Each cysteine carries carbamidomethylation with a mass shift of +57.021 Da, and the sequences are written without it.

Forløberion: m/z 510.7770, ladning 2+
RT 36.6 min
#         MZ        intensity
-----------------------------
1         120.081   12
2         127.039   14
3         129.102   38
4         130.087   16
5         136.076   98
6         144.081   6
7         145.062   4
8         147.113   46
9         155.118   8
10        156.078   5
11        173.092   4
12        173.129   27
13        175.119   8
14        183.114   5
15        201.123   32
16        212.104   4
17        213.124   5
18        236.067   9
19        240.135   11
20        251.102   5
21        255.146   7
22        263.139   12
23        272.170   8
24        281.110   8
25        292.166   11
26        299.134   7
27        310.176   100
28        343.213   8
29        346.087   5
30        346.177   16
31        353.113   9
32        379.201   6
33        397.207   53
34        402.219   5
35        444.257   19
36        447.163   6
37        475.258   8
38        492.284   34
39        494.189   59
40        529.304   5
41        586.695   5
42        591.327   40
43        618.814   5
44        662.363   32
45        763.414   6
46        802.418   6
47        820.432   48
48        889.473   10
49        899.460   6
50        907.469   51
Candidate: LSGTAFTAPR
Assignment confidence: 99%
Mods: none; Molecular formula: C45H73N13O14; Error: -0.5 ppm; Protein's organism: Aspergillus oryzae; Order taken from the database: none
Peak identities: imm. F = 120.081, a2 = 173.129, y1 = 175.119, b2-H2O = 183.114, b2 = 201.123, b3-H2O = 240.135, y2-NH3 = 255.146, y2 = 272.170, y3 = 343.213, y4 = 444.257, y5 = 591.327, y6 = 662.363, y7 = 763.414, y8-H2O = 802.418, y8 = 820.432, y9 = 907.469

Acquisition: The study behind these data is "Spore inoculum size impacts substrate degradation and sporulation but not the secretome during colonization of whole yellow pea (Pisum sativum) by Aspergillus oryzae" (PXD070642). Species listed for the study: Lathyrus oleraceus and Aspergillus oryzae RIB40. Experimental condition: material: aqueous extract of colonized pea; time: 7 days; medium: whole yellow pea (solid-state fermentation). The protease used was trypsin. Mass spectrometer: Orbitrap Exploris 480.